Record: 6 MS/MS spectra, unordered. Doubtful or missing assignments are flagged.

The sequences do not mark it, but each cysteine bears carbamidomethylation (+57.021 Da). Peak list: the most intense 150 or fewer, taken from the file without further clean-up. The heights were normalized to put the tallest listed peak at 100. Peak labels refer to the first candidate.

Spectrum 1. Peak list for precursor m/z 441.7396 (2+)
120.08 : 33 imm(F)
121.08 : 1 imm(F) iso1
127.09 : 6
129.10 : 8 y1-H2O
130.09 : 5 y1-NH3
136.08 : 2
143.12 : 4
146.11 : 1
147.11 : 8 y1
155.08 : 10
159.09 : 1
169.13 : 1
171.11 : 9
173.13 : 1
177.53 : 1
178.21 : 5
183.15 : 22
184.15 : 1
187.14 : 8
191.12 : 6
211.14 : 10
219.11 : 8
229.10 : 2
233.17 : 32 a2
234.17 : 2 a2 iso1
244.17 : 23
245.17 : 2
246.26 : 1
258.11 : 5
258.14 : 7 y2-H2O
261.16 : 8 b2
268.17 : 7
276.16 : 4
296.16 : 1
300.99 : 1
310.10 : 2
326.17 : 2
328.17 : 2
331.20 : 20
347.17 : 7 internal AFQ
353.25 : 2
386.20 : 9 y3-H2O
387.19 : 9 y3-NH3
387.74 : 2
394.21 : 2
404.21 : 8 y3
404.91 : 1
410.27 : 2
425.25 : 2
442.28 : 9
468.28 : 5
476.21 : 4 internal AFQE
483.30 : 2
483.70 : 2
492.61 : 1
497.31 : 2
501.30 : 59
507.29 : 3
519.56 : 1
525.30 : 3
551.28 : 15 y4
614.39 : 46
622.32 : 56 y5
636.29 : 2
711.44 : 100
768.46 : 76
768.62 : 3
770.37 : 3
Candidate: LFAFQEK
Confidence: 85%

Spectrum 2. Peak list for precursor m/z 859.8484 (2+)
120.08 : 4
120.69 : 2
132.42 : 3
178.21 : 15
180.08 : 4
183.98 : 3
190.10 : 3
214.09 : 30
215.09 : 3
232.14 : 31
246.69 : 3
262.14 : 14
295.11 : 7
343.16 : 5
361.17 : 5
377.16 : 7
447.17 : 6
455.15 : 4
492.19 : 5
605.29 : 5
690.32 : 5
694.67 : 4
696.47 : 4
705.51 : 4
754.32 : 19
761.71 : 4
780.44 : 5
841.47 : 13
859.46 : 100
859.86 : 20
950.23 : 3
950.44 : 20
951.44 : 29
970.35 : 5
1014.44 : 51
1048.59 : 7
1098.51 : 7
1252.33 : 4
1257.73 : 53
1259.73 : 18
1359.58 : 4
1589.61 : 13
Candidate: no confident match

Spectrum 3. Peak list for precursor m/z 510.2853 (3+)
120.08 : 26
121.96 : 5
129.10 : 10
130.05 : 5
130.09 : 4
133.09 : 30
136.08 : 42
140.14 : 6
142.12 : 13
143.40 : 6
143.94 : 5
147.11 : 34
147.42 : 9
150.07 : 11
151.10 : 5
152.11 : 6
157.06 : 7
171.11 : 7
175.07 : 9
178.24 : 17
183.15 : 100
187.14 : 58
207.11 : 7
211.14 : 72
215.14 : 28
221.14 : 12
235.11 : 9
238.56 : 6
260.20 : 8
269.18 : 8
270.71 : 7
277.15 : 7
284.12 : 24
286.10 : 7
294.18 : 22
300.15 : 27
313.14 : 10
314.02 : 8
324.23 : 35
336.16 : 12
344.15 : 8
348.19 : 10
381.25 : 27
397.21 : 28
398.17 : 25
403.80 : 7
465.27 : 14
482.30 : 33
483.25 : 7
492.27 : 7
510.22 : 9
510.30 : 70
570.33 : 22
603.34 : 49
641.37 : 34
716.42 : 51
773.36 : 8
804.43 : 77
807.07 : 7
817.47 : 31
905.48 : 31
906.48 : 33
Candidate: no reliable match

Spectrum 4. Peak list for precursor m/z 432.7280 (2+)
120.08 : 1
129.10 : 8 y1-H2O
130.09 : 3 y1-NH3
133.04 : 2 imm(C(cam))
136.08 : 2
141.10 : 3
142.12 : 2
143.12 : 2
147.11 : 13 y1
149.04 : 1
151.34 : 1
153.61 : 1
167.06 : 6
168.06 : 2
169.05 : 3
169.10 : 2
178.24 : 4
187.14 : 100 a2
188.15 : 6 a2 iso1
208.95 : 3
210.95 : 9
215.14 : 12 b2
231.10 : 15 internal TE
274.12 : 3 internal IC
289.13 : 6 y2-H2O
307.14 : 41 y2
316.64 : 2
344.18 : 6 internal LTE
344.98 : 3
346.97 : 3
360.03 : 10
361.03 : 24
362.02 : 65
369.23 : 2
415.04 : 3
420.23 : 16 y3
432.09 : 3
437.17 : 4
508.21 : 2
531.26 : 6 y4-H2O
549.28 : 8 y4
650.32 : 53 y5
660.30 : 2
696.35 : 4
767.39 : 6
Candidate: TLTEICK
Confidence: 90%

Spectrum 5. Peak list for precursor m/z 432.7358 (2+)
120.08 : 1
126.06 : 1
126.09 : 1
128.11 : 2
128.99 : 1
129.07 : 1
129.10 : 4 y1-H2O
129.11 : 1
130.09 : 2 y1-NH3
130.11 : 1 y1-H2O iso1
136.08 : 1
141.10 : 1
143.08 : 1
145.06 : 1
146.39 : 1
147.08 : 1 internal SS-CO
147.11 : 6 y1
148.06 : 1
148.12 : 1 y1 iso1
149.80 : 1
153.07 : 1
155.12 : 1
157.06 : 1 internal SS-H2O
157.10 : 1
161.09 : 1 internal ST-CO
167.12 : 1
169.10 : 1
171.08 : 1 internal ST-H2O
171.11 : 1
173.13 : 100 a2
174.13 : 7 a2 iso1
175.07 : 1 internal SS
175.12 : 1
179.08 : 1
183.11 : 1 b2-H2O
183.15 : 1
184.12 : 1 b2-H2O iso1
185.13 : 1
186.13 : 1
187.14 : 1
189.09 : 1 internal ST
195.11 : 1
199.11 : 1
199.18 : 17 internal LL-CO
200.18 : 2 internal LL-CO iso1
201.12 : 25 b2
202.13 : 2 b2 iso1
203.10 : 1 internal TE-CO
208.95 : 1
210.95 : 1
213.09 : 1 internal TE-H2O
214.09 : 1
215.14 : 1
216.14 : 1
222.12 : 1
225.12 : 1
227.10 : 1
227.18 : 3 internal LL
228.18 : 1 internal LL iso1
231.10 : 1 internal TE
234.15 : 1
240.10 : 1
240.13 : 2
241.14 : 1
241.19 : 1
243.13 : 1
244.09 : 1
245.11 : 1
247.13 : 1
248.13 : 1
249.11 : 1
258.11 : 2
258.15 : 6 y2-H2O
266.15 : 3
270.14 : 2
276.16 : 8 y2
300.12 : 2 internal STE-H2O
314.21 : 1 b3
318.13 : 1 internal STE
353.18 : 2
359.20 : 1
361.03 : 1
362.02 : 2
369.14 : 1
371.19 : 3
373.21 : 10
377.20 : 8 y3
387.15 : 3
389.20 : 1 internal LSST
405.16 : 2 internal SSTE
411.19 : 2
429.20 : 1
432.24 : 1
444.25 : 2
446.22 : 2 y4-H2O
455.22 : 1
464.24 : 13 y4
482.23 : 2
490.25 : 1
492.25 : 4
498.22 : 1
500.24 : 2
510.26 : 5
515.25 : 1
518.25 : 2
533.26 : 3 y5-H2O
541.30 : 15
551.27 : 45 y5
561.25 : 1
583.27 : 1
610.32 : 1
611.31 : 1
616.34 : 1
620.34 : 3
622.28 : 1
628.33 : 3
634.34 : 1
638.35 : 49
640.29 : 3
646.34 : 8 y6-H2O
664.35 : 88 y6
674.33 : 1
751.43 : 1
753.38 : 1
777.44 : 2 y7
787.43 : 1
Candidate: SLLSSTEK
Confidence: 99%

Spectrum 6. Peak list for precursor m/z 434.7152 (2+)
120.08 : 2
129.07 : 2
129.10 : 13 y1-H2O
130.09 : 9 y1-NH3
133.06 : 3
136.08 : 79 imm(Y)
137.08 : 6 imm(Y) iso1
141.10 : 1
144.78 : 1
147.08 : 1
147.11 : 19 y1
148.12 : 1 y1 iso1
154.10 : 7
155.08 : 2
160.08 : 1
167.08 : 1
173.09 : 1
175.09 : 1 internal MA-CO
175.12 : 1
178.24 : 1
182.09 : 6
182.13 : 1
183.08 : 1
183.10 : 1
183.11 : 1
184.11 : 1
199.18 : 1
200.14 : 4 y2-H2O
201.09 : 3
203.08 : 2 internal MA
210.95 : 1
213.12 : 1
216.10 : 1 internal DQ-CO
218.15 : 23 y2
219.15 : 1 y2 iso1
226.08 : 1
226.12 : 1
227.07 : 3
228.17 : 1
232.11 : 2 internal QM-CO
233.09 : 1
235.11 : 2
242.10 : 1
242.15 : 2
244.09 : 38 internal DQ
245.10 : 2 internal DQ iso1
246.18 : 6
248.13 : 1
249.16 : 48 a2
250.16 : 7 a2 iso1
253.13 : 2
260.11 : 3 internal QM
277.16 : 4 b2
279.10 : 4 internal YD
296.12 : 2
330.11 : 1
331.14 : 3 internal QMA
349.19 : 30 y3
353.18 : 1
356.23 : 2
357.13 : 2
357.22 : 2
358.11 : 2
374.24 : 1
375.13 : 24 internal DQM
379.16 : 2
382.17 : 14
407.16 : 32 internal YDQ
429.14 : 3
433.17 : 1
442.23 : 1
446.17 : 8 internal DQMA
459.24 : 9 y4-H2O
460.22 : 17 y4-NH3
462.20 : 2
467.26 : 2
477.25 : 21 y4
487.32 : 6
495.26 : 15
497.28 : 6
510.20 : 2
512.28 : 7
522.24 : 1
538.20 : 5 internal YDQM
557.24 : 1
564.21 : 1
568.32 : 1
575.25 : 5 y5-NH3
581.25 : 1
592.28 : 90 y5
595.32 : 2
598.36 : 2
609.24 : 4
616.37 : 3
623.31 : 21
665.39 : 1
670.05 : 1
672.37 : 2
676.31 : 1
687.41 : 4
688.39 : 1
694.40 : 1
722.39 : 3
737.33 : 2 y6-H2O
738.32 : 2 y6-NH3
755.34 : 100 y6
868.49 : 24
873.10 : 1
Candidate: LYDQMAK
Confidence: 95%

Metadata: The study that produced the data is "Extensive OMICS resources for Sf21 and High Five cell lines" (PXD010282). Organisms in this study: Spodoptera frugiperda and Trichoplusia ni. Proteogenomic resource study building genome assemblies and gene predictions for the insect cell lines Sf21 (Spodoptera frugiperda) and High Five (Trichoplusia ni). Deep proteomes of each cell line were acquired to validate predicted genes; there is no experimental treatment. Digest: trypsin. Fragments with a clear isotope pattern were recalculated as singly charged ions.